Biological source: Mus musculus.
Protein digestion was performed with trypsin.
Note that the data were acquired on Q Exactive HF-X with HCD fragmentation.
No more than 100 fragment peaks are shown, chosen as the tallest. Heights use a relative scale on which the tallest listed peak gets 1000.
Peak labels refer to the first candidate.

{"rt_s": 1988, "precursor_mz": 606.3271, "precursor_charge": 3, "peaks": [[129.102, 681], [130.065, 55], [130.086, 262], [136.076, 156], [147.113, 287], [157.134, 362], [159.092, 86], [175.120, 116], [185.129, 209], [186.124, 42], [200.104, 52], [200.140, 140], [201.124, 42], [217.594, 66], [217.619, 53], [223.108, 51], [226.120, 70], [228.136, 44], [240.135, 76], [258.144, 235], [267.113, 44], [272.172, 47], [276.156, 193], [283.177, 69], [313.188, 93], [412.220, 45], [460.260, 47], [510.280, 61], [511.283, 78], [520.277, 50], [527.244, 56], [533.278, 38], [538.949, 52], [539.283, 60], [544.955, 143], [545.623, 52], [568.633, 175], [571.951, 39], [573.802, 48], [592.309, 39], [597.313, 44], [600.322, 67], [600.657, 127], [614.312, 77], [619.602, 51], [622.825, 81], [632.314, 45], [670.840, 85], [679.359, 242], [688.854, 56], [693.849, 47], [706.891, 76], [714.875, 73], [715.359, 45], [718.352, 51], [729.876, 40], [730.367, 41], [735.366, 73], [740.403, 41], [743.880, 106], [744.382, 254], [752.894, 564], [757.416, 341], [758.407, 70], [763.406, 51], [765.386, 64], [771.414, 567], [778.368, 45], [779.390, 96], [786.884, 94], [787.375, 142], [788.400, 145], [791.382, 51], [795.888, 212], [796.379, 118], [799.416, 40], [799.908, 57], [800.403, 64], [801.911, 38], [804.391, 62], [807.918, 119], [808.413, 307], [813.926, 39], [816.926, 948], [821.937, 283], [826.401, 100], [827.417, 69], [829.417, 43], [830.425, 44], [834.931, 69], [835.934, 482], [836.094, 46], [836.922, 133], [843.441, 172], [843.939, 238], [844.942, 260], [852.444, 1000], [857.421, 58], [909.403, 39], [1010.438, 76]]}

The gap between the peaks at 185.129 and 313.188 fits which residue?
The distance between the peaks is 128.059, which fits the residue mass of glutamine (Q), 128.059.

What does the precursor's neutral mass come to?
1815.959 Da, from (m/z − 1.00728) × 3.

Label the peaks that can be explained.
- 852.444: y14 2+
- 816.926: y13 2+
- 129.102: y1-H2O
- 771.414: b13 2+
- 752.894: y12 2+
- 835.934: b14 2+
- 157.134: a2
- 808.413: y13-NH3 2+
- 147.113: y1
- 130.086: y1-NH3
- 744.382: y12-NH3 2+
- 679.359: y11 2+
- 843.939: y14-NH3 2+
- 258.144: y2-H2O
- 185.129: b2
- 276.156: y2
- 568.633: y14 3+
- 843.441: y14-H2O 2+
- 544.955: y13 3+
- 200.140: int. LN-CO
- 600.657: prec-NH3 3+
- 807.918: y13-H2O 2+
- 313.188: b3
- 622.825: y10 2+
- 614.312: y5-H2O
- 706.891: b12 2+
- 827.417: b14-NH3 2+
- 600.322: prec-H2O 3+
- 130.065: y2-NH3 2+
- 200.104: int. AQ
- 460.260: b4
- 228.136: int. LN

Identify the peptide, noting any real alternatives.
LAQFIGNRRELNEEK, probability 0.99